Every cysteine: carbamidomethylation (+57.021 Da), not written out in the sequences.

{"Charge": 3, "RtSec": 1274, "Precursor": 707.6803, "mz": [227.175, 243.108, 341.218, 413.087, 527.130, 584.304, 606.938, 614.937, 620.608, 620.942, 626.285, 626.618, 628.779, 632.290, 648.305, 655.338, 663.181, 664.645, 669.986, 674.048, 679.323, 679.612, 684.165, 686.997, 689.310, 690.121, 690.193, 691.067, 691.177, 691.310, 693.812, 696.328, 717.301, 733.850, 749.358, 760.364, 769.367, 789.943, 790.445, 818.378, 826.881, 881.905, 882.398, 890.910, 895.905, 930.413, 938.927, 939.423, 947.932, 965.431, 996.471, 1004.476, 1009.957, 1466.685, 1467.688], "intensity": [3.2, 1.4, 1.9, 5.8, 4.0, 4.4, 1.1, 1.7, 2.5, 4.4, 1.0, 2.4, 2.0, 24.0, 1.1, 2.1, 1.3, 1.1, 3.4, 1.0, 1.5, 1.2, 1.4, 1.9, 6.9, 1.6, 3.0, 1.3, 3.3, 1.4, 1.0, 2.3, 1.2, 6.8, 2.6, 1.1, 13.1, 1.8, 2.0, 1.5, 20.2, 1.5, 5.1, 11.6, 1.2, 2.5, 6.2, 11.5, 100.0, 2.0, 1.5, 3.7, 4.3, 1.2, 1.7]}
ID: IINQDAPIYQSETNYHSK (0.99)
Formula: C93H141N25O32
Mass error: +0.8 ppm
Explained intensity: 77%
Bond coverage: 10 of 17
Neutral mass: 2120.019 Da
Residues whose order the peaks leave open: P7-I8, Y9-Q10, S11-E12, N14-K18
Annotation: b2 227.175; int. NQ 243.108; b3 341.218; b5 584.304; y10++ 628.779; y16+++ 632.290; y5 648.305; b6 655.338; y17+++ 669.986; y12++ 733.850; y6 749.358; y13-H2O++ 760.364; y13++ 769.367; y14++ 826.881; y15-H2O++ 881.905; y15-NH3++ 882.398; y15++ 890.910; y16-H2O++ 938.927; y16-NH3++ 939.423; y16++ 947.932; y8 965.431; y17++ 1004.476; y12 1466.685; y12 13C 1467.688

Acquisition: Organism(s): Staphylococcus aureus. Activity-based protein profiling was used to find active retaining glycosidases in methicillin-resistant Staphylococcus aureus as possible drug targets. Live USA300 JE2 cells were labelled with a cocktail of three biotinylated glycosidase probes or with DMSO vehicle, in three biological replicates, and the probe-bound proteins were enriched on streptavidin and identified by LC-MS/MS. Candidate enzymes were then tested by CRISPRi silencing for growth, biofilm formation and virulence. Sample conditions: strain: USA300 JE2; material: cells; medium: tryptic soy agar with 100 mM MgCl2; time: 24 h growth; extract: streptavidin enrichment of probe-labelled proteins. Digestion was done with trypsin. Instrument and fragmentation method: LTQ Orbitrap, CID.